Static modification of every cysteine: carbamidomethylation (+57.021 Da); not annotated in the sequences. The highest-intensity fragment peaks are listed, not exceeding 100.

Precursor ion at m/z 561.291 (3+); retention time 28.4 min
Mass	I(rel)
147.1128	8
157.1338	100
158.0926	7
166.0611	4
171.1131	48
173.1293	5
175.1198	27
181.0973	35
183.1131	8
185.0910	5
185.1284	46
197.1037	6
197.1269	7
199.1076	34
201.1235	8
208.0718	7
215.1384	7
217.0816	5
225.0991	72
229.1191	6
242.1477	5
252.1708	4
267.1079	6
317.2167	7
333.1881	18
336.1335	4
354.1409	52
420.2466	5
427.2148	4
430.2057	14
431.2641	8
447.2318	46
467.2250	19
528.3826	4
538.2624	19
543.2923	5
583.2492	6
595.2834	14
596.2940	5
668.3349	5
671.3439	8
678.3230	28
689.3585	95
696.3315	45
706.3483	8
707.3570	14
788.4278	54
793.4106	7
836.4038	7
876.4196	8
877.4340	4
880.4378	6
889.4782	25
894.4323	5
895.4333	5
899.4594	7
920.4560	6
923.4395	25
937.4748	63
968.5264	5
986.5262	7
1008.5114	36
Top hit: SHEIAGTPTVEINGTR (confidence 0.99)
Elemental formula: C70H116N22O26
Theoretical neutral mass: 1680.8431 Da
Bonds covered: 12 of 15
Measured neutral mass: 1680.851 Da
Order not shown by the fragments: S1-H2, E11-I12, G14-T15
Fragment annotation: y_1 175.1198; y_3 333.1881; y_4 447.2318; y_6 689.3585; y_7 788.4278; y_8 889.4782; y_9 986.5262; b_2 225.0991; b_3 354.1409; b_4 467.2250; b_5 538.2624; b_6 595.2834; b_7 696.3315; b_9 894.4323; y_1-NH3 158.0926; y_4-NH3 430.2057; y_5-NH3 543.2923; y_6-H2O 671.3439; b_3-H2O 336.1335; b_7-H2O 678.3230; b_9-H2O 876.4196; a_2 197.1037; a_7 668.3349; internal TP-CO 171.1131; internal TV-CO 173.1293; internal TP-H2O 181.0973; internal TV-H2O 183.1131; internal TP 199.1076; internal TV 201.1235; internal VE 229.1191; internal HE 267.1079; b_9 isotope 895.4333
Probably co-isolated: IAGSTNFNGIK (2+, m/z 561.30): y_1 147.1128; b_2 185.1284; b_3 242.1477; y_3 317.2167; y_4 431.2641; y_9 937.4748; y_10 1008.5114

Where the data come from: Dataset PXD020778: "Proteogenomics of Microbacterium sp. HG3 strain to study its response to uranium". The specimen is from Microbacterium sp. Experimental condition: strain: HG3. Digestion of the proteins employed trypsin. Spectra from Q Exactive HF.